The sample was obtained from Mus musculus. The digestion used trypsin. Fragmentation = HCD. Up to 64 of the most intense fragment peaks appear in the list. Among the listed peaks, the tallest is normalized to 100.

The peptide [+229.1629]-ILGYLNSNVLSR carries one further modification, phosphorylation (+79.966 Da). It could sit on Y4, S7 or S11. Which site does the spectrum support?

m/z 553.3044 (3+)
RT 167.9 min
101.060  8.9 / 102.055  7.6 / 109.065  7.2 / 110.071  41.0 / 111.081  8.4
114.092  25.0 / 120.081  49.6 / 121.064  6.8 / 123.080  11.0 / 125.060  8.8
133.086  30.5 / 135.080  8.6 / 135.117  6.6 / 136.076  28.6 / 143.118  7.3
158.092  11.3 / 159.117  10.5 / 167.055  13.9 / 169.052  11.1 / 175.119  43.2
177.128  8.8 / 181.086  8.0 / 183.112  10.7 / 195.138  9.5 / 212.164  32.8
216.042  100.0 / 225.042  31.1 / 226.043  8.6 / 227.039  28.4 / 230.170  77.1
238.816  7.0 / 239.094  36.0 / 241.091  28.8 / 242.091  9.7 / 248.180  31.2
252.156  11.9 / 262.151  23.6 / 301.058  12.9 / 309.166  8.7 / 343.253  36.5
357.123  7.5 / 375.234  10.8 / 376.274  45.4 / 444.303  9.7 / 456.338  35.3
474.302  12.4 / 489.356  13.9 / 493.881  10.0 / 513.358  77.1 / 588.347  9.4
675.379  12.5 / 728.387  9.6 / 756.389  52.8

Localized to Y4: [+229.1629]-ILGY[+79.9663]LNSNVLSR. It is Y4, and not S7, that fits y_6+ at 675.379 and b_4+ at 756.389. The ions y_2+ at 262.151, y_6+ at 675.379 and b_4+ at 756.389 fit Y4 and not S11.

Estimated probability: 99%
Annotated peaks:
  216.042 imm(Y(ph))
  513.358 b_3+
  230.170 cleaved tag
  756.389 b_4+
  175.119 y_1+
  343.253 b_1+
  456.338 b_2+
  136.076 imm(Y)
  262.151 y_2+
  675.379 y_6+
  474.302 y_4+
  158.092 y_1-NH3+
  375.234 y_3+
  588.347 y_5+